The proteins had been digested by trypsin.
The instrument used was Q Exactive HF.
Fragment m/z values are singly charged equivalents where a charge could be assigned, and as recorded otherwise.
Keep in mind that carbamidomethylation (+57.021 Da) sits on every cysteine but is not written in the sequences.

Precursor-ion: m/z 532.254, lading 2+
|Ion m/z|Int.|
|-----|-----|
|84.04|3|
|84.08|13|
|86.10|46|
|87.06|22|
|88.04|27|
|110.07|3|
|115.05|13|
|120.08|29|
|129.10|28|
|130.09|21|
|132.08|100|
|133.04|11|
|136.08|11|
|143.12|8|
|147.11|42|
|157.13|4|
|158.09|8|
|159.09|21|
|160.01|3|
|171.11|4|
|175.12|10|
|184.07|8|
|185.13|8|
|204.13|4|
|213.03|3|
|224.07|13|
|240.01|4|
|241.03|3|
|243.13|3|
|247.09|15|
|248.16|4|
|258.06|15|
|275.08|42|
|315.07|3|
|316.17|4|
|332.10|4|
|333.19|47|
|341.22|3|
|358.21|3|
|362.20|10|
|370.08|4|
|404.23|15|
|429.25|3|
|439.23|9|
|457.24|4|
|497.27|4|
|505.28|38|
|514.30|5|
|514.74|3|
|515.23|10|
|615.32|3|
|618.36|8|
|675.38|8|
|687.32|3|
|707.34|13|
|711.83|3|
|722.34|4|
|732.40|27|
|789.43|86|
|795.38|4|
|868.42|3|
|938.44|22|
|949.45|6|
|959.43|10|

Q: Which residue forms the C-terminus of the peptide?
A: Lysine, i.e. K.

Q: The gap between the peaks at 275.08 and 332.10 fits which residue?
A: Peak-to-peak difference 57.02; matches glycine (G), residue mass 57.02.

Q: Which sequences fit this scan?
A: NCGGGITAWK (99%)

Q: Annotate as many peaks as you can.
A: 84.08 is imm K-NH3, 86.10 is imm L/I, 87.06 is a1, 115.05 is int GG, 129.10 is y1-H2O, 130.09 is y1-NH3, 133.04 is imm C(cam), 143.12 is int GI-CO, 147.11 is y1, 159.09 is imm W, 171.11 is int GI, 247.09 is a2, 258.06 is b2-NH3, 275.08 is b2, 315.07 is b3-NH3, 316.17 is y2-NH3, 332.10 is b3, 333.19 is y2, 404.23 is y3, 505.28 is y4, 618.36 is y5, 675.38 is y6, 732.40 is y7, 789.43 is y8, 949.45 is y9

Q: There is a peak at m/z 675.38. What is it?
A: Ion y6 is the peak at m/z 675.38: the last 6 residues (GITAWK), charge 1+.

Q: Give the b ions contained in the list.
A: b2 and b3.

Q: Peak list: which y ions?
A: y1, y2, y3, y4, y5, y6, y7, y8 and y9.